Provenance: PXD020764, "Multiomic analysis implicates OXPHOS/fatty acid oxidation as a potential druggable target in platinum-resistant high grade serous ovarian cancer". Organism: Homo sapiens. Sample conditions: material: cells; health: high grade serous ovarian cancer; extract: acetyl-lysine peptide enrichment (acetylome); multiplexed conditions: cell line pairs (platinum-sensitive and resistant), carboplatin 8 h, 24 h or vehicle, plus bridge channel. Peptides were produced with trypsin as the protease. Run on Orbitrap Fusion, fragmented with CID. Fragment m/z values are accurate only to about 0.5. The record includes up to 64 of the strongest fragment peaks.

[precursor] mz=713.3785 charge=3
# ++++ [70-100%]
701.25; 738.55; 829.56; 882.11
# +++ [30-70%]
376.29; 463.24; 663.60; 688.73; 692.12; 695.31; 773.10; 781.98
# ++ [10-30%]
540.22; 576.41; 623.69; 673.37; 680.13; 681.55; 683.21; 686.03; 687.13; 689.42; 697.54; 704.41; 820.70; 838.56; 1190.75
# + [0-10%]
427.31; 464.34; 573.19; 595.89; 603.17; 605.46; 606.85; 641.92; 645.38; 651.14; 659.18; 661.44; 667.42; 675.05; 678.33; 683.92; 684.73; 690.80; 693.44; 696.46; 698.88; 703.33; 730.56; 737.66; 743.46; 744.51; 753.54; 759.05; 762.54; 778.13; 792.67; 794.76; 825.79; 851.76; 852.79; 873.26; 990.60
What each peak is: 376.29 -> y1 | 463.24 -> y2 | 464.34 -> y2 isotope | 573.19 -> b3 | 576.41 -> y3 | 595.89 -> b8++ | 645.38 -> y4-H2O | 663.60 -> y4 | 680.13 -> b9-H2O++ | 688.73 -> b9++ | 738.55 -> b10++ | 743.46 -> b4 | 762.54 -> y5 | 773.10 -> b11-H2O++ | 781.98 -> b11++ | 829.56 -> b12-H2O++ | 838.56 -> b12++ | 882.11 -> b13++ | 990.60 -> b6 | 1190.75 -> b8
Candidates:
1) [+229.1629]-EDVK[+42.0106]SC[+57.0215]AEWVSLSK[+229.1629], near certain
Mods: a TMT 6/10/11-plex tag on the N-terminus, acetylation on K4, carbamidomethylation on C6 and a TMT 6/10/11-plex tag on K14
Explained intensity: 55%
Protein: ATP synthase peripheral stalk subunit d, mitochondrial (ATP5PD, O75947)
Taxon: Homo sapiens
Residues the ladder does not order: E1-V3, S5-C6, A7-E8